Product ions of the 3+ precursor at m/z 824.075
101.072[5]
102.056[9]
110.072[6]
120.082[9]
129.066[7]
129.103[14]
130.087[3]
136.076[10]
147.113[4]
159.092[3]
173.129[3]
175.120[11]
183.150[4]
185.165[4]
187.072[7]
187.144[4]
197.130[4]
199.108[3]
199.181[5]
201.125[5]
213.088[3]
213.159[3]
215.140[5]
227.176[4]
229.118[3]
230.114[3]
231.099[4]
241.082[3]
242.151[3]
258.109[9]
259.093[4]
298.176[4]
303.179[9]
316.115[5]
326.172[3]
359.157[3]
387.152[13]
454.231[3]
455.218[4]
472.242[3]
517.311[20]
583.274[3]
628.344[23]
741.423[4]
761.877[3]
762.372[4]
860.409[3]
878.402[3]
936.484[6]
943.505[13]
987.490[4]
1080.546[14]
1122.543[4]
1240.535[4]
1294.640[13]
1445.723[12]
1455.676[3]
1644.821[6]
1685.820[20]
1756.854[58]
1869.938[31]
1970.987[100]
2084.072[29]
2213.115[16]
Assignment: AGEEITIAYIDVDRYEDTQIR
Probability: 99%
Molecular formula: C107H168N28O39 | Monoisotopic mass: 2469.2023 Da | Cleavages seen: 12 of 20 | Source protein: SET domain-containing protein (Tb05.26K5.540, Q57ZV3) | Residues: 334-354 | Taxon: Trypanosoma brucei | Measured neutral mass: 2469.203 Da
Assigned peaks:
101.072[5] (a2)
102.056[9] (imm E)
110.072[6] (?)
120.082[9] (?)
129.066[7] (b2)
129.103[14] (?)
130.087[3] (?)
136.076[10] (imm Y)
147.113[4] (?)
159.092[3] (?)
173.129[3] (?)
175.120[11] (y1)
183.150[4] (?)
185.165[4] (?)
187.072[7] (GE internal)
187.144[4] (IT-CO internal)
197.130[4] (IT-H2O internal)
199.108[3] (?)
199.181[5] (?)
201.125[5] (ID-CO internal)
213.088[3] (?)
213.159[3] (?)
215.140[5] (IT internal)
227.176[4] (?)
229.118[3] (ID internal)
230.114[3] (a3)
231.099[4] (EE-CO internal)
241.082[3] (EE-H2O internal)
242.151[3] (QI internal)
258.109[9] (b3)
259.093[4] (EE internal)
298.176[4] (?)
303.179[9] (?)
316.115[5] (GEE internal)
326.172[3] (?)
359.157[3] (a4)
387.152[13] (b4)
454.231[3] (?)
455.218[4] (?)
472.242[3] (?)
517.311[20] (y4)
583.274[3] (b6-H2O)
628.344[23] (?)
741.423[4] (?)
761.877[3] (y12²⁺)
762.372[4] (y12²⁺ isotope)
860.409[3] (?)
878.402[3] (?)
936.484[6] (?)
943.505[13] (?)
987.490[4] (?)
1080.546[14] (y8)
1122.543[4] (?)
1240.535[4] (?)
1294.640[13] (y10)
1445.723[12] (?)
1455.676[3] (?)
1644.821[6] (?)
1685.820[20] (y13)
1756.854[58] (y14)
1869.938[31] (y15)
1970.987[100] (y16)
2084.072[29] (y17)
2213.115[16] (y18)

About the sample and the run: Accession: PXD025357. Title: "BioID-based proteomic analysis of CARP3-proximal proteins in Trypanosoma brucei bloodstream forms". The sample under study is from Trypanosoma brucei. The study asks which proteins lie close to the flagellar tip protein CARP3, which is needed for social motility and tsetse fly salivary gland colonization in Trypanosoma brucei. Recorded for this sample: material: cells; time: bloodstream form. The protein sample was treated with trypsin for digestion. Instrument of acquisition: Q Exactive. Note that fragments of known charge are reported as if singly charged.